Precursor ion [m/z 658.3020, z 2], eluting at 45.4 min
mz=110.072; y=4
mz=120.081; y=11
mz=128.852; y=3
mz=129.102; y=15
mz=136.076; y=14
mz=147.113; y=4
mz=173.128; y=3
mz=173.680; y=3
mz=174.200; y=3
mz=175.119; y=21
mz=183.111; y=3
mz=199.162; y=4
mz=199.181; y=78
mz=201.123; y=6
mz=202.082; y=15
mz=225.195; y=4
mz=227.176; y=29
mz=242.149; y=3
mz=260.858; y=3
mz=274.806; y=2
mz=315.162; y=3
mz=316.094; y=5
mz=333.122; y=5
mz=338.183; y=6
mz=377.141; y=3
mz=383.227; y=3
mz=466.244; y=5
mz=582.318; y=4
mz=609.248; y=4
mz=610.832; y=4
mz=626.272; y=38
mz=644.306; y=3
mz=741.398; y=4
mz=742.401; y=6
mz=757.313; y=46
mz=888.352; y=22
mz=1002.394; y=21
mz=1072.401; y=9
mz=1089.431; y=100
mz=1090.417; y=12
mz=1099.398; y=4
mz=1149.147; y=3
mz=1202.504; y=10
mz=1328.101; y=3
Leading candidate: LLSNMMC(+57.02)QYR
Confidence in the match: secure, 99%
Modified residues: carbamidomethylation on C7 | Elemental formula: C54H90N16O16S3 | Theoretical neutral mass: 1314.5883 Da | Share of listed intensity explained: 79% | Bonds covered: 9 of 9 | Species: Homo sapiens | Residues the ladder does not order: none
Assigned peaks: y8 1089.431, a2 199.181, y5 757.313, y4 626.272, b2 227.176, y6 888.352, y1 175.119, y7 1002.394, SN internal 202.082, immonium Y 136.076, y9 1202.504, y8-NH3 1072.401, y2 338.183, LS internal 201.123, y3 466.244, SNM internal 333.122, y4-NH3 609.248, LS-H2O internal 183.111, LS-CO internal 173.128

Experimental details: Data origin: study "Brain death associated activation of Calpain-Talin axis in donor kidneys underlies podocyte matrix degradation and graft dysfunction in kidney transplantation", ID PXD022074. The biological material was derived from Homo sapiens. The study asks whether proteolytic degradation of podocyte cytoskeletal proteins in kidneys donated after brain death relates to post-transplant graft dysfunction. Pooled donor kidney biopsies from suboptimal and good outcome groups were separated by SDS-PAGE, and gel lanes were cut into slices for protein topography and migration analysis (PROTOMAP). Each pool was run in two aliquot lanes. The sample: run type: fraction series; material: kidney cortex biopsy, pooled; fraction: gel slice 20. The sample was digested using trypsin. Acquisition was done on Q Exactive HF.